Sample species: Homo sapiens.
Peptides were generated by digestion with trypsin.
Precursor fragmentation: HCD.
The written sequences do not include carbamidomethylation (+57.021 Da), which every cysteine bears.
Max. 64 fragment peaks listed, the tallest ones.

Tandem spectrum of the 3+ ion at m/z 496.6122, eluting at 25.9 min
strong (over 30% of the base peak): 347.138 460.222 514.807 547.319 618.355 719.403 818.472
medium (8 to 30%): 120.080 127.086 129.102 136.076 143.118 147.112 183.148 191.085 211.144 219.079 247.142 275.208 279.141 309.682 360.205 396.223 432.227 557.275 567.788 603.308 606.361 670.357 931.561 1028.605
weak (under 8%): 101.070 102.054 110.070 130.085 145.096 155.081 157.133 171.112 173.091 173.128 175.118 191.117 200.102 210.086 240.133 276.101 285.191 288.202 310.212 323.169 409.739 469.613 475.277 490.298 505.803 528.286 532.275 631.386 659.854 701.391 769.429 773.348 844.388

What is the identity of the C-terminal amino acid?
K, that is, lysine.

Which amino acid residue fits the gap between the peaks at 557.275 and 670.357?
Gap 113.082: leucine or isoleucine (L/I), residue mass 113.084.

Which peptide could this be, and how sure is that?
M[Oxidation]AGAIPLVTAGSQKK
Certainty: 99%

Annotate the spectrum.
147.112 y1 | 275.208 y2 | 490.298 y4 | 547.319 y5 | 618.355 y6 | 309.682 y6++ | 719.403 y7 | 360.205 y7++ | 818.472 y8 | 409.739 y8++ | 931.561 y9 | 1028.605 y10 | 514.807 y10++ | 219.079 b2 | 276.101 b3 | 347.138 b4 | 460.222 b5 | 557.275 b6 | 670.357 b7 | 769.429 b8 | 129.102 y1-H2O | 130.085 y1-NH3 | 701.391 y7-H2O | 505.803 y10-H2O++ | 155.081 b2-CH4SO | 396.223 b5-CH4SO | 606.361 b7-CH4SO | 191.085 a2 | 432.227 a5 | 475.277 p-CH4SO+++ | 145.096 TA-CO internal | 173.091 TA internal | 183.148 IP-CO internal | 200.102 AGA internal | 211.144 IP internal | 310.212 PLV internal | 101.070 immonium Q

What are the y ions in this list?
y1, y2, y4, y5, y6, y7, y8, y9 and y10.

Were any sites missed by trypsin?
missed=1; after K14.

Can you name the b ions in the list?
b2, b3, b4, b5, b6, b7 and b8.

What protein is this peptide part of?
Quinone oxidoreductase PIG3 (TP53I3, Q53FA7), residues 163 to 177.